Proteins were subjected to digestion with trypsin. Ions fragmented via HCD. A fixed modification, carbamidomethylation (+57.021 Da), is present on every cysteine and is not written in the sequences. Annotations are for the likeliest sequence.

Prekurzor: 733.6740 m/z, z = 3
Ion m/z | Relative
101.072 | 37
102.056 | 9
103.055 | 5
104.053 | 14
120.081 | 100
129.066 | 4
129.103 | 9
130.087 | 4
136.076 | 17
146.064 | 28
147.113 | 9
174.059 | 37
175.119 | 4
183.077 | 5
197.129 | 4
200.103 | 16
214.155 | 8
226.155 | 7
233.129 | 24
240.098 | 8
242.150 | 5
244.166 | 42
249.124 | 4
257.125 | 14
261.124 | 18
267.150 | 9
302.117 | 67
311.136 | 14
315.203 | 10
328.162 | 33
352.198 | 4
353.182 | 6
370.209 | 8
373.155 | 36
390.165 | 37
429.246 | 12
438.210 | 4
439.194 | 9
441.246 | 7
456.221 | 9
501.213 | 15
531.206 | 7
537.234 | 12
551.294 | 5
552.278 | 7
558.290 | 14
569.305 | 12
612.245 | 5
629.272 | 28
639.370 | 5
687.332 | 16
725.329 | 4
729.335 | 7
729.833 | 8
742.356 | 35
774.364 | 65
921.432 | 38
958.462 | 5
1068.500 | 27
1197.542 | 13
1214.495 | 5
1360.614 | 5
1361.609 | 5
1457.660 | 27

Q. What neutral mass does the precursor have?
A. Result 2198.000 Da; calc: (m/z − 1.00728) × 3.

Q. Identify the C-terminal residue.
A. The residue is lysine (K).

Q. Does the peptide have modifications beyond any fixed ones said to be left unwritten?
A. Yes; acetylation on the N-terminus.

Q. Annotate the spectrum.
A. 147.113 y1 | 244.166 y2 | 315.203 y3 | 429.246 y4 | 558.290 y5 | 687.332 y6 | 774.364 y7 | 921.432 y8 | 1068.500 y9 | 1197.542 y10 | 1360.614 y11 | 1457.660 y12 | 729.335 y12 2+ | 174.059 b1 | 302.117 b2 | 373.155 b3 | 501.213 b4 | 629.272 b5 | 742.356 b6 | 129.103 y1-H2O | 130.087 y1-NH3 | 226.155 y2-H2O | 612.245 b5-NH3 | 725.329 b6-NH3 | 146.064 a1 | 200.103 int(QA) | 214.155 int(QL-CO) | 233.129 int(PY-CO) | 242.150 int(QL) | 257.125 int(QQ) | 261.124 int(PY) | 328.162 int(QAQ) | 370.209 int(QQL) | 390.165 int(PYE) | 441.246 int(AQQL) | 456.221 int(QAQQ) | 537.234 int(PYEF) | 101.072 Imm-Q | 102.056 Imm-E | 104.053 Imm-M | 120.081 Imm-F | 136.076 Imm-Y | 729.833 y12 2+ isotope | 1361.609 y11 isotope

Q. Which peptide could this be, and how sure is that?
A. [+42.0106]-MQAQQLPYEFFSEENAPK
Probability: 0.99

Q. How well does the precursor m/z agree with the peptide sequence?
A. The calculated m/z is 733.6736, so the error is +0.5 ppm.